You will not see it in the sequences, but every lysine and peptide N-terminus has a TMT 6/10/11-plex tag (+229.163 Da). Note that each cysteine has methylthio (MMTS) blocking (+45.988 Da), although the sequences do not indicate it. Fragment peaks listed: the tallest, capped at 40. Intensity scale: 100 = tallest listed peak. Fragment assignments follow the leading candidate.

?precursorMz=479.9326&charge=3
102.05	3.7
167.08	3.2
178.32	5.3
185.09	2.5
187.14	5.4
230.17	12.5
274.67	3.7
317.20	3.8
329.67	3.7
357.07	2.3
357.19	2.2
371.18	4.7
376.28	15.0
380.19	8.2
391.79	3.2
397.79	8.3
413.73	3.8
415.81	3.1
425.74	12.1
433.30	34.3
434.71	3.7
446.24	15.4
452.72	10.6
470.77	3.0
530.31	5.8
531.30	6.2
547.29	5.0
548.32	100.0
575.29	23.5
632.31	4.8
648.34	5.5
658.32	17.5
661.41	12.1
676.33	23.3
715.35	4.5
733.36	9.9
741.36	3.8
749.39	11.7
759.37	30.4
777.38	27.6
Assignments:
376.28 y1 +K
433.30 y2 +G
548.32 y3 +D
274.67 y3^2+
661.41 y4 +I
317.20 b1 +S
446.24 b2 +E
575.29 b3 +E
676.33 b4 +T
777.38 b5 +T
530.31 y3-18
531.30 y3-17
658.32 b4-18
759.37 b5-18
547.29 a3
648.34 a4
749.39 a5
102.05 immonium E
230.17 intact tag
Call: SEETTIDGK [0.99]
Modified residues: only the fixed ones | Formula: C55[13C]8H106N12[15N]2O23 | Matched intensity: 77% | Cleavages seen: 8 of 8 | Source protein: Triadin (Trdn, E9Q9K5) | Residues: 335-343

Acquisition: The sample was prepared from Mus musculus. Sample conditions: strain: C57BL/6J; material: quadriceps muscle; extract: TiO2 phosphopeptide enrichment (acetyl-lysine flow-through); sex: female; mixed groups: young, aged, aged + Corylin, pooled reference. Digest: trypsin. Mass spectrometer: Orbitrap Fusion Lumos.